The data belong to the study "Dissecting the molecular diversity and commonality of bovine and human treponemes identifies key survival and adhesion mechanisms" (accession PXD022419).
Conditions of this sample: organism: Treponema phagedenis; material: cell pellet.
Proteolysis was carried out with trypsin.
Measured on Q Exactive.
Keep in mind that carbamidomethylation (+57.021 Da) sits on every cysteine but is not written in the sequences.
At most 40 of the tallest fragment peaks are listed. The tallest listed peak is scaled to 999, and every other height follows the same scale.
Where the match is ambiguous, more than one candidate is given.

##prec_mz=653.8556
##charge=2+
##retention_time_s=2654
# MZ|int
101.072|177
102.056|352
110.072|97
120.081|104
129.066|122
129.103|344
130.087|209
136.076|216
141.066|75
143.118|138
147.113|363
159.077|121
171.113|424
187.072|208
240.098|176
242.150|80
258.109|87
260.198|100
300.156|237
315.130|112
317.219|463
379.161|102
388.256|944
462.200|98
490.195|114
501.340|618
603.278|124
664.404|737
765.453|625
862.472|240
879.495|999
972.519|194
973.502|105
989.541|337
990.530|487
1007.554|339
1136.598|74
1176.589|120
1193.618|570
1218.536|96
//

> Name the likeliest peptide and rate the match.
LGEQNTYIAGLK - 99%

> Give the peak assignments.
879.495 -> y8 | 388.256 -> y4 | 664.404 -> y6 | 765.453 -> y7 | 501.340 -> y5 | 1193.618 -> y11 | 990.530 -> y9-NH3 | 317.219 -> y3 | 171.113 -> b2 | 147.113 -> y1 | 102.056 -> E immonium | 129.103 -> y1-H2O | 1007.554 -> y9 | 989.541 -> y9-H2O | 862.472 -> y8-NH3 | 300.156 -> b3 | 136.076 -> Y immonium | 130.087 -> y1-NH3 | 187.072 -> internal-GE | 101.072 -> Q immonium | 240.098 -> internal-EQ-H2O | 143.118 -> a2 | 129.066 -> internal-AG | 159.077 -> internal-GE-CO | 1176.589 -> y11-NH3 | 315.130 -> internal-GEQ | 379.161 -> internal-NTY | 260.198 -> y2 | 258.109 -> internal-EQ | 242.150 -> internal-IAG | 1136.598 -> y10

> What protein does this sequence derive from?
FG-GAP repeat protein (TPHV1_20059, A0A0B7GVG0, Treponema phagedenis), residues 298 to 309; the same sequence is also encoded elsewhere (other genes: 1).